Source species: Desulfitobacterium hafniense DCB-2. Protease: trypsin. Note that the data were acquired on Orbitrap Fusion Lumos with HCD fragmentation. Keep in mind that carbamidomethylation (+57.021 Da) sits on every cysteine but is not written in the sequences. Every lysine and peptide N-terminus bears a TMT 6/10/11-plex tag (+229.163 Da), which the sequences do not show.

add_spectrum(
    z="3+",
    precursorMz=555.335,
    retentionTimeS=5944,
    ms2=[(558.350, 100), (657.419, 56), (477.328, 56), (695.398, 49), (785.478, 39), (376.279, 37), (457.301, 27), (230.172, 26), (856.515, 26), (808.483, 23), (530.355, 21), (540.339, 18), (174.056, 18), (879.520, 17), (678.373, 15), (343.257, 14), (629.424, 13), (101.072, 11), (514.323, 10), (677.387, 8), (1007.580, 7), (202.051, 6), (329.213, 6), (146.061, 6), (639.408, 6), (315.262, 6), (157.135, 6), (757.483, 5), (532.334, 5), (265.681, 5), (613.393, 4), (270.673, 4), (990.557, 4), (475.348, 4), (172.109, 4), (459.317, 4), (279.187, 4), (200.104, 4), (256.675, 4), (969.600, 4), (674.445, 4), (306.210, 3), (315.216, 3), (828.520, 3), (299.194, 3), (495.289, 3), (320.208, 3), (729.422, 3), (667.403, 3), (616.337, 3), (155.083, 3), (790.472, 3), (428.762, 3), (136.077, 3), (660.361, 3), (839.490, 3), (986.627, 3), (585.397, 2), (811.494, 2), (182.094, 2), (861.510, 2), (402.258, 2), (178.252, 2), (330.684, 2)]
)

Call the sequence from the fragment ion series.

The precursor at m/z 555.335 with charge 3+ has a neutral mass of 1662.983 Da.

y ions in order from the C-terminus, measured from water plus a proton (19.018):
y1 376.279: +357.261 = K(+229.16)
y2 477.328: +101.049 = T
y ion 695.398: +218.070 = a mass that would fit A + M(+15.99), or M + S
y ion 808.483: +113.085 = L/I
y ion 879.520: +71.037 = A
y ion 1007.580: +128.060 = Q
The gap from the last y ion to the whole peptide (MH+) is 656.41, which corresponds to unidentified residues

b fragments, read from the N-terminus, starting with one proton (1.007):
b1 343.257: +342.250 = L/I with the terminal +229.16
b2 457.301: +114.044 = N
b3 558.350: +101.049 = T
b4 657.419: +99.069 = V
b5 785.478: +128.059 = Q
b6 856.515: +71.037 = A
b7 969.600: +113.085 = L/I
Between the last b ion and the whole peptide (MH+ - H2O): 676.38 = unidentified residues

Reading, N- to C-terminus: LNTVQAL<gap 218.070>TK (unresolved stretches are given as masses). Leu and Ile weigh the same, so both are written L.

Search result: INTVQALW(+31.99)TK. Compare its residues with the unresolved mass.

- W(+31.99): calculated 218.069, observed 218.070
Whole peptide: calculated 1662.971 Da, measured 1662.983.

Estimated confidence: very likely
Matched peaks:
mz,ion
101.072,imm. Q
172.109,int(QA-CO)
200.104,int(QA)
230.172,cleaved tag
315.262,a1+
343.257,b1+
376.279,y1+
457.301,b2+
459.317,y2-H2O+
477.328,y2+
495.289,y6-H2O++
530.355,a3+
540.339,b3-H2O+
558.350,b3+
629.424,a4+
639.408,b4-H2O+
657.419,b4+
677.387,y3-H2O+
678.373,y3-NH3+
695.398,y3+
757.483,a5+
785.478,b5+
790.472,y4-H2O+
808.483,y4+
828.520,a6+
839.490,b6-NH3+
856.515,b6+
861.510,y5-H2O+
879.520,y5+
969.600,b7+
990.557,y6-NH3+
1007.580,y6+